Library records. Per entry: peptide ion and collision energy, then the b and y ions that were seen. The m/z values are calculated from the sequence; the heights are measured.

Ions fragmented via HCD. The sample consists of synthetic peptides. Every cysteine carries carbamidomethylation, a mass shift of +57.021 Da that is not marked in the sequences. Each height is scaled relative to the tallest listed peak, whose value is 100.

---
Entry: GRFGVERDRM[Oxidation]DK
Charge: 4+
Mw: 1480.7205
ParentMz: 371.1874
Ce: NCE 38
MZ: [147.113,214.130,262.140,283.142,358.525,361.198,401.720,418.220,459.233,517.288,537.284,646.331]
RelativeIntensity: [15.3,53.6,7.8,2.4,16.8,17.5,5.9,100.0,26.2,24.5,3.9,11.0]
ann: ["y1","b2","y2","y4^2+","b9^3+","b3","b7^2+","b4","b8^2+","b5","b9^2+","b6"]

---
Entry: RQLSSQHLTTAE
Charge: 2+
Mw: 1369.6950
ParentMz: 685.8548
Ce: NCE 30
MZ: [148.060,219.098,320.145,419.220,421.193,475.762,526.286,534.277,576.810,612.328,671.336,700.374,837.433,950.517]
RelativeIntensity: [15.6,17.2,7.3,100.0,13.0,68.1,69.2,5.0,30.2,28.6,6.0,40.3,30.2,30.8]
ann: ["y1","y2","y3","b7^2+","y4","b8^2+","b9^2+","y5","b10^2+","b11^2+","y6","b6","b7","b8"]

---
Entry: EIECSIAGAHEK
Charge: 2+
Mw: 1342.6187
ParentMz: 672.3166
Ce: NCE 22
MZ: [147.113,243.134,276.155,372.177,413.214,541.273,551.253,612.310,725.394,732.323,812.426,972.457,1101.499]
RelativeIntensity: [21.1,24.7,34.1,17.3,27.0,66.0,100.0,79.3,30.2,12.9,49.3,72.1,89.6]
ann: ["y1","b2","y2","b3","y3","y5","y10^2+","y6","y7","b6","y8","y9","y10"]

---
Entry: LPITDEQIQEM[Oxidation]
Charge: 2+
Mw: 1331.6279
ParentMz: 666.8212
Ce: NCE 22
MZ: [166.053,211.144,295.096,324.228,423.154,425.276,536.238,540.303,664.297,669.345,793.340,797.404,908.367,910.488,1009.414,1038.547,1167.589]
RelativeIntensity: [93.4,4.3,90.0,8.5,60.7,2.6,15.1,6.8,4.9,13.8,2.2,57.0,2.2,92.4,7.9,100.0,58.8]
ann: ["y1","b2","y2","b3","y3","b4","y4","b5","y5","b6","y6","b7","y7","b8","y8","b9","b10"]

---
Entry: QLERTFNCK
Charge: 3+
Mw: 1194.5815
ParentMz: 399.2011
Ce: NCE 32
MZ: [147.113,284.631,307.143,413.205,421.186,445.230,477.727,525.245,534.269,568.255,628.341,669.302,775.410,889.453,954.446,1049.483]
RelativeIntensity: [47.7,2.9,100.0,58.2,70.9,11.6,91.5,30.6,47.4,23.6,1.9,16.2,4.5,1.7,1.9,2.3]
ann: ["y1","y4^2+","y2","y6^2+","y3","b7^2+","y7^2+","b8^2+","y8^2+","y4","b5","y5","b6","b7","y7","b8"]

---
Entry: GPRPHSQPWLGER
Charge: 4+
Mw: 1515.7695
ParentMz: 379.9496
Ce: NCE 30
MZ: [155.081,175.119,181.095,237.637,273.151,304.162,311.183,316.667,361.183,380.696,405.212,429.222,474.267,522.262,545.294,632.326,760.385]
RelativeIntensity: [4.2,44.8,1.8,1.6,10.9,6.8,5.5,10.1,100.0,46.7,29.3,12.7,37.7,1.5,11.9,6.7,25.2]
ann: ["b2","y1","y3^2+","y4^2+","b5^2+","y2","b3","b6^2+","y3","b7^2+","b11^3+","b8^2+","y4","b9^2+","b5","b6","b7"]

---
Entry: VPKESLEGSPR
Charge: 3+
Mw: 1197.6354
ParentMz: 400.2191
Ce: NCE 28
MZ: [136.589,175.119,180.106,197.128,208.616,271.153,272.172,273.138,325.223,327.695,329.680,359.204,392.216,416.225,454.266,501.764,541.298,545.268,550.291,654.382,658.352,745.384,783.425,840.446,874.427,1002.521]
RelativeIntensity: [1.1,3.0,1.0,1.8,0.7,0.5,9.8,0.4,0.5,0.8,0.2,4.2,1.1,49.0,0.9,21.7,18.0,32.2,100.0,4.3,3.7,11.7,0.5,0.3,24.9,2.3]
ann: ["y2^2+","y1","y3^2+","b2","y4^2+","b5^2+","y2","y5^2+","b3","b6^2+","y6^2+","y3","b7^2+","y4","b4","y9^2+","b5","y5","y10^2+","b6","y6","y7","b7","b8","y8","y9"]

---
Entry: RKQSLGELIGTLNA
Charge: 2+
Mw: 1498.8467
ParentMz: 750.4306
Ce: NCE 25
MZ: [204.098,317.182,475.251,592.343,648.885,705.907,799.442,912.526,1025.610,1183.679,1296.763]
RelativeIntensity: [31.4,20.9,18.4,51.2,66.2,100.0,18.2,27.0,54.6,21.8,16.9]
ann: ["y2","y3","y5","b11^2+","b12^2+","b13^2+","b7","b8","b9","b11","b12"]

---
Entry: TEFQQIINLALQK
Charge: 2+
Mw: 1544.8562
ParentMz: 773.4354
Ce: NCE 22
MZ: [147.113,231.098,275.171,378.166,388.255,456.797,459.293,506.225,520.827,572.377,584.856,634.283,658.390,686.420,722.912,747.367,799.504,860.451,912.588,974.494,1040.646,1087.578,1158.615,1168.705,1271.699,1315.773,1399.758]
RelativeIntensity: [15.3,39.5,25.7,21.8,47.5,0.2,45.4,27.3,2.2,15.8,17.8,32.3,100.0,57.2,2.6,44.4,84.9,18.9,44.5,4.9,43.9,15.5,15.7,17.0,7.1,12.0,4.6]
ann: ["y1","b2","y2","b3","y3","y8^2+","y4","b4","y9^2+","y5","y10^2+","b5","y11^2+","y6","y12^2+","b6","y7","b7","y8","b8","y9","b9","b10","y10","b11","y11","b12"]

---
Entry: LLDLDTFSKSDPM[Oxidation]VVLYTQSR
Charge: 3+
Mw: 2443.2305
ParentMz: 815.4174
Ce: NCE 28
MZ: [175.119,227.175,262.151,342.202,384.206,390.210,455.286,491.257,570.313,605.318,654.321,666.838,671.361,740.355,767.405,770.395,789.890,813.911,818.429,839.424,866.473,887.446,905.461,937.969,965.541,995.483,1052.025,1109.538,1112.577,1120.589,1166.080,1209.630,1235.615,1411.689,1479.704]
RelativeIntensity: [4.8,39.6,3.6,83.0,1.8,9.3,8.6,30.5,16.2,64.2,79.4,3.5,9.6,27.5,100.0,8.7,20.9,24.1,7.7,10.9,62.3,22.3,2.8,32.3,23.8,49.3,21.2,58.8,4.2,3.8,6.1,21.1,33.9,7.1,3.3]
ann: ["y1","b2","y2","b3","y6^2+","y3","b4","y4","b5","y10^2+","y5","b12^2+","b6","b13^2+","y6","y13^2+","b14^2+","y14^2+","b7","b15^2+","y7","y15^2+","b8","y16^2+","y8","y17^2+","y18^2+","y19^2+","y9","b10","y20^2+","y10","b11","y12","b13"]

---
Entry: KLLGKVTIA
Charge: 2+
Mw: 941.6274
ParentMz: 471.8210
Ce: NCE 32
MZ: [203.139,242.186,304.187,320.231,355.270,370.755,403.255,412.292,427.297,531.350,540.387,588.372,639.455,701.456,740.503,814.540,853.587]
RelativeIntensity: [36.8,29.8,3.0,4.3,25.2,13.8,6.3,26.0,18.6,6.7,28.2,43.4,29.9,100.0,55.9,37.2,3.9]
ann: ["y2","b2","y3","b6^2+","b3","b7^2+","y4","b4","b8^2+","y5","b5","y6","b6","y7","b7","y8","b8"]

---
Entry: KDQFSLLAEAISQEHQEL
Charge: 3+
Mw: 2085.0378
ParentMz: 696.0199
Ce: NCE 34
MZ: [132.102,244.129,372.188,389.203,416.732,435.701,452.250,492.243,516.772,519.256,526.262,552.290,606.288,655.305,719.372,783.363,832.456,870.395,903.493,983.479,1032.536,1054.516,1103.573,1183.559]
RelativeIntensity: [64.0,10.6,11.7,7.0,19.8,7.0,75.1,4.4,18.6,9.2,46.9,7.0,14.5,28.1,93.8,18.9,73.1,100.0,49.8,36.0,38.4,15.9,44.8,6.4]
ann: ["y1","b2","b3","y3","b7^2+","y7^2+","b8^2+","y8^2+","b9^2+","b4","y4","b10^2+","b5","y5","b6","y6","b7","y7","b8","y8","b9","y9","b10","y10"]

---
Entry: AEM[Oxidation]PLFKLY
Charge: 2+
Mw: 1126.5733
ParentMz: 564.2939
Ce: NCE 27
MZ: [182.081,201.087,295.165,348.122,390.736,417.215,423.260,445.175,464.254,473.757,528.775,558.259,570.329,683.413,705.328,780.465,833.423,927.501,946.507]
RelativeIntensity: [19.8,24.4,9.3,35.4,5.5,0.9,14.5,1.3,56.2,3.4,2.3,5.5,14.0,4.2,10.7,100.0,3.4,15.4,13.2]
ann: ["y1","b2","y2","b3","y6^2+","b7^2+","y3","b4","y7^2+","b8^2+","y8^2+","b5","y4","y5","b6","y6","b7","y7","b8"]

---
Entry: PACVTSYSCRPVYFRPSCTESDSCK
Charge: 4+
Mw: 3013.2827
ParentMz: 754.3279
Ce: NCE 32
MZ: [147.113,169.097,307.143,329.128,428.196,529.244,591.755,616.276,640.282,663.774,689.816,771.347,844.882,1118.483,1243.530,1294.054,1326.541]
RelativeIntensity: [16.4,83.1,6.8,96.7,34.2,13.3,14.3,10.7,10.7,78.8,52.5,100.0,51.9,12.3,19.0,28.7,53.0]
ann: ["y1","b2","y2","b3","b4","b5","b10^2+","b6","b11^2+","y11^2+","b12^2+","b13^2+","b14^2+","y18^2+","y20^2+","y21^2+","y11"]